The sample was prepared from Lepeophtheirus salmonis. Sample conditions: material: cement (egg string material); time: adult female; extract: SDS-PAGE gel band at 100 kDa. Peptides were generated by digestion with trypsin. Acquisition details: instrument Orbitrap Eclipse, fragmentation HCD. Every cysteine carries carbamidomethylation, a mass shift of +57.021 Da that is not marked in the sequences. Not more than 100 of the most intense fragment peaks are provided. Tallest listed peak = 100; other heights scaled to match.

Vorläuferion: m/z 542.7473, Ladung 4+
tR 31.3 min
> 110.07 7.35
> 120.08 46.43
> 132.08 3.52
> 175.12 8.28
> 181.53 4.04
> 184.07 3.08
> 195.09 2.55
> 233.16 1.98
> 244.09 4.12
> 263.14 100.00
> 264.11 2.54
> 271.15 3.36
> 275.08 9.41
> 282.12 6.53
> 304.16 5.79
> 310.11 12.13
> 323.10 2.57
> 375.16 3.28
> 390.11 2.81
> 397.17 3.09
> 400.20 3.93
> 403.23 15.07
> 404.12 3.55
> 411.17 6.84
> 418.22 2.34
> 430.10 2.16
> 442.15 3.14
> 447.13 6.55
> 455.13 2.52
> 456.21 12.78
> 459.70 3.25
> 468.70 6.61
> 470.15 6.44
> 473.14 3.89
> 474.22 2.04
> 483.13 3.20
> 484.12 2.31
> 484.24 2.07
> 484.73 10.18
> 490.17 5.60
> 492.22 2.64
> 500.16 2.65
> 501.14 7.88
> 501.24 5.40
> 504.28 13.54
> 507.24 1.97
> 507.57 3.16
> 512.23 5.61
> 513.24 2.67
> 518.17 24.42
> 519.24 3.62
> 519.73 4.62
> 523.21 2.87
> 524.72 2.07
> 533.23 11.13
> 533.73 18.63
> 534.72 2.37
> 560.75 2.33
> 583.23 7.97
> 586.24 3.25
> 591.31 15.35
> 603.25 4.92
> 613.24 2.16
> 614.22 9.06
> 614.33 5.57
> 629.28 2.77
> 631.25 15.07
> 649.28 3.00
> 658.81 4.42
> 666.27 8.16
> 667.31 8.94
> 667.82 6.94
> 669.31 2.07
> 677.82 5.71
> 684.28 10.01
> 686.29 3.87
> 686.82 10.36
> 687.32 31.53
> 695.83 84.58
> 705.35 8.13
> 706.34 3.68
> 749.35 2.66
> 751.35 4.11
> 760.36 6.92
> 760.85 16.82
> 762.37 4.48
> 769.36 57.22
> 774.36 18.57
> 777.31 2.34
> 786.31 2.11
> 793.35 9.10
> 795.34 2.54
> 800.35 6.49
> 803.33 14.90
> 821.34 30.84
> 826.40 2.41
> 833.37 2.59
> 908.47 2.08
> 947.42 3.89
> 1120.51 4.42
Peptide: NCDGALFGGRPCTGNSTVER
Confidence: secure, 99%
Other candidates: -
PTMs: only the fixed ones
Chemical formula: C86H138N30O32S2
Monoisotopic mass: 2166.9535 Da
Precursor error: +3.0 ppm
Share of listed intensity explained: 50%
Neutral mass: 2166.960 Da
Stretches of unproven order: N1-C2, G8-R10, C12-T13
Fragment matches: 175.12 = y1; 304.16 = y2; 403.23 = y3; 504.28 = y4; 591.31 = y5; 705.35 = y6; 762.37 = y7; 512.23 = y9++; 1120.51 = y10; 560.75 = y10++; 695.83 = y13++; 769.36 = y14++; 513.24 = y14+++; 275.08 = b2; 390.11 = b3; 447.13 = b4; 518.17 = b5; 631.25 = b6; 658.81 = y12-NH3++; 686.82 = y13-H2O++; 687.32 = y13-NH3++; 760.36 = y14-H2O++; 760.85 = y14-NH3++; 430.10 = b4-NH3; 500.16 = b5-H2O; 501.14 = b5-NH3; 613.24 = b6-H2O; 614.22 = b6-NH3; 490.17 = a5; 603.25 = a6; 244.09 = internal DGA; 271.15 = internal GGR; 404.12 = internal CDGA; 418.22 = internal FGGR; 120.08 = imm. F